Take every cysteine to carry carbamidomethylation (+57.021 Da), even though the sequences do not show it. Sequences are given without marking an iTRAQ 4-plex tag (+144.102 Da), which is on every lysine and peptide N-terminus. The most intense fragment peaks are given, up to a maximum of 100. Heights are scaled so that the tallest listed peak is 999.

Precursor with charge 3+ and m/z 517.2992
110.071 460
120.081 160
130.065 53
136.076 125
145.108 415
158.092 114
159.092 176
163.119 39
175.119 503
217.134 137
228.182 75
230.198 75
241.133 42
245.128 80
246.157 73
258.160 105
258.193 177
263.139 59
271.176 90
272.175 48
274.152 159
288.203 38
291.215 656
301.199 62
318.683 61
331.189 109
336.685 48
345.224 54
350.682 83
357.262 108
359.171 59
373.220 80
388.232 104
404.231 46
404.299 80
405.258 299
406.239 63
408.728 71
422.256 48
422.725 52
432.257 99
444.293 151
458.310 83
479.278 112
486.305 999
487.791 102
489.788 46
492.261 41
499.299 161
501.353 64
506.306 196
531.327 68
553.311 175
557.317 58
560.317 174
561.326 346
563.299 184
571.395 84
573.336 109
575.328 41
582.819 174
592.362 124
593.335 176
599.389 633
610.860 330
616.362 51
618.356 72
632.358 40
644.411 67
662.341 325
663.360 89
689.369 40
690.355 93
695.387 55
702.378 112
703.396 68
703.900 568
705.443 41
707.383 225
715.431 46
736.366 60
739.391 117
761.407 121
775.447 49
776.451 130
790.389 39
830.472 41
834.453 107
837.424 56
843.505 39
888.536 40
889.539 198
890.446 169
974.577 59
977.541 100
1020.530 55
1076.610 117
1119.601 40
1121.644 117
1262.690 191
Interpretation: IVEIPFNSTNK
Certainty: very strong, 99%
Alternatives: none found
Molecular formula: C65[13C]6H116N16[15N]2O20
Precursor error: +0.2 ppm
Explained intensity: 35%
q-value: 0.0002
Interpreted peaks:
291.215,y1
405.258,y2
506.306,y3
593.335,y4
707.383,y5
258.193,b1
357.262,b2
486.305,b3
599.389,b4
843.505,b6
388.232,y2-NH3
575.328,y4-H2O
689.369,y5-H2O
690.355,y5-NH3
837.424,y6-NH3
230.198,a1
458.310,a3
571.395,a4
775.447,p 2+
359.171,internal-PFN
120.081,F immonium
145.108,cleaved tag

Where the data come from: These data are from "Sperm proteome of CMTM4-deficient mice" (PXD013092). This one is from Mus musculus. Sample conditions: material: sperm; itraq mix: Cmtm4 knockout and wild type. Peptides were generated by digestion with trypsin. For these measurements the instrument was Q Exactive.